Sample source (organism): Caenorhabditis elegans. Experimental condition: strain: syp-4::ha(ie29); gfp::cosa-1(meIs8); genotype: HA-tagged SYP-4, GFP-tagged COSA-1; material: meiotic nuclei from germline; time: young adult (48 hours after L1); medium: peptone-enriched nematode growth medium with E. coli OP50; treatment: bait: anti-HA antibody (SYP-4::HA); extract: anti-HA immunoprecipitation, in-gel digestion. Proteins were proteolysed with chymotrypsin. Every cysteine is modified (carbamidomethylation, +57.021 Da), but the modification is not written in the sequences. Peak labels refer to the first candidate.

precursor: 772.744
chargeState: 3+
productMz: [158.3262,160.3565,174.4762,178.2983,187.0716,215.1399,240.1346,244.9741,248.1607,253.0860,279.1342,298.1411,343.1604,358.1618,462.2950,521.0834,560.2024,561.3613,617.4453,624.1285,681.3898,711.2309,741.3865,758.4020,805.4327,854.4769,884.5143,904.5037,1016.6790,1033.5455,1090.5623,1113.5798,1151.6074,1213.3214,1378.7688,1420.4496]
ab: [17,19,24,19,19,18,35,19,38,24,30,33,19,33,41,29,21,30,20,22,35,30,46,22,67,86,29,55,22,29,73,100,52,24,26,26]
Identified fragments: y(2) +TK = 248.1607 | y(4) +TI = 462.2950 | y(5) +V = 561.3613 | y(7) +DE = 805.4327 | y(8) +V = 904.5037 | y(9) +E = 1033.5455 | y(10) +G = 1090.5623 | b(8) = 884.5143 | b(10) +ND = 1113.5798 | internal NDL = 343.1604 | internal IED = 358.1618
Leading candidate: IKIEDITANDLGEVDEVTITK, good
Theoretical neutral mass: 2315.2108 Da
Intensity explained: 42%
Bond coverage: 9 of 20
Precursor neutral mass: 2315.210 Da
Peptide ends: one end was not made by the enzyme
Order not shown by the fragments: I1-A8, N9-D10, D15-E16, T18-I19, T20-K21